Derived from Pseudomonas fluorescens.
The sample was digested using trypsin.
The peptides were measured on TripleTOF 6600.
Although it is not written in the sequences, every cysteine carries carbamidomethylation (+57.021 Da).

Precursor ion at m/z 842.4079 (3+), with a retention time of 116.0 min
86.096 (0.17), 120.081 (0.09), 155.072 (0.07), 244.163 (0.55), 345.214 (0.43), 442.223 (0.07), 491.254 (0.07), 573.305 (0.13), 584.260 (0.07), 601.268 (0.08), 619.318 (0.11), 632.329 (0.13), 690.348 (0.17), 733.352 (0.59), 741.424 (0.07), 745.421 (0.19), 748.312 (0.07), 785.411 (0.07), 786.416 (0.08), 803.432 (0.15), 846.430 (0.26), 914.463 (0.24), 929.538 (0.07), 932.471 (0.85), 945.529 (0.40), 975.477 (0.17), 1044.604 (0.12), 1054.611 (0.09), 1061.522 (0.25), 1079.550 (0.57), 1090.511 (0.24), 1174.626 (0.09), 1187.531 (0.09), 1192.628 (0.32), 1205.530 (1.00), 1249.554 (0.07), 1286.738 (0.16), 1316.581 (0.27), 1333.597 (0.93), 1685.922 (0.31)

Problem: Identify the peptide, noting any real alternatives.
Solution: FTLEQALEFIQDDELCEVTPK
Probability: 0.99

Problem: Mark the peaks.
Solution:
y10 1205.530
y11 1333.597
b8 932.471
y6 733.352
b9 1079.550
y2 244.163
y3 345.214
b10 1192.628
y11-NH3 1316.581
y7 846.430
b9-H2O 1061.522
y9 1090.511
b8-H2O 914.463
Imm-L/I 86.096
b6 690.348
y8 975.477
b7 803.432
b5 619.318
Imm-F 120.081
y10-H2O 1187.531
b10-H2O 1174.626
b7-NH3 786.416
b7-H2O 785.411
b4 491.254

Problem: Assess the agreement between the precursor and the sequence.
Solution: The calculated value is m/z 842.4087, and the resulting error is -1.0 ppm.

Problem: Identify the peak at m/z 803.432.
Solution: That's b7 at m/z 803.432, in other words the first 7 residues (FTLEQAL), charge 1+.

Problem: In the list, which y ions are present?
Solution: y2, y3, y6, y7, y8, y9, y10 and y11.

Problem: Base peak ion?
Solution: Peak at m/z 1205.530, assigned y10: the last 10 residues (DDELCEVTPK), charge 1+.